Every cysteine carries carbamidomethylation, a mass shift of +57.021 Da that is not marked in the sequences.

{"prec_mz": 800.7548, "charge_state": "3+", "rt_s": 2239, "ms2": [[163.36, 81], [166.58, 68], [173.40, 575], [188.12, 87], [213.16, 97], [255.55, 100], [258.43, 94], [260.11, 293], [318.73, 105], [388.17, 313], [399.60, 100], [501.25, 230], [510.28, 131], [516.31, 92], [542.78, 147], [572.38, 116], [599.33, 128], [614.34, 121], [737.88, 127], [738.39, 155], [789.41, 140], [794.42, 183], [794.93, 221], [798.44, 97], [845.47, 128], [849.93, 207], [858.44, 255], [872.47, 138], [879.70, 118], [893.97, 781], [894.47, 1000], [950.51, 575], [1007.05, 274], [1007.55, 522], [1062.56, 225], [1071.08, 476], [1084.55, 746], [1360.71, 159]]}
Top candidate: MQQLLAQLNYLPDSFKPTHR
Estimated confidence: 0.99
Other candidates: nothing close
Modified residues: none; Elemental formula: C108H170N30O30S; Calculated mass: 2399.2420 Da; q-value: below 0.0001; Protein's organism: Ferrimicrobium acidiphilum; Order not fixed by the main ion series: M1-Q2, P12-D13, S14-K16, P17-R20
Fragment assignments: y_15(2+) iso1 at 894.47, y_15(2+) at 893.97, y_9 at 1084.55, y_16(2+) at 950.51, y_17(2+) iso1 at 1007.55, y_18(2+) at 1071.08, b_3 at 388.17, b_2 at 260.11, y_17(2+) at 1007.05, y_14(2+) at 858.44, b_4 at 501.25, y_18-NH3(2+) at 1062.56, y_14-NH3(2+) at 849.93, y_13(2+) at 794.42, y_11 at 1360.71, y_12(2+) iso1 at 738.39, y_9(2+) at 542.78, y_7 at 872.47, y_4 at 510.28, y_10(2+) at 599.33, y_12(2+) at 737.88, b_5 at 614.34

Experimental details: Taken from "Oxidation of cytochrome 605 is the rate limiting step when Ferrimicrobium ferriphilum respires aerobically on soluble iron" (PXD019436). Taxonomy: Ferrimicrobium acidiphilum DSM 19497. Sample details: strain: DSM 19497; material: cells. Peptides were generated by digestion with trypsin. Which instrument and fragmentation? Orbitrap Fusion and HCD.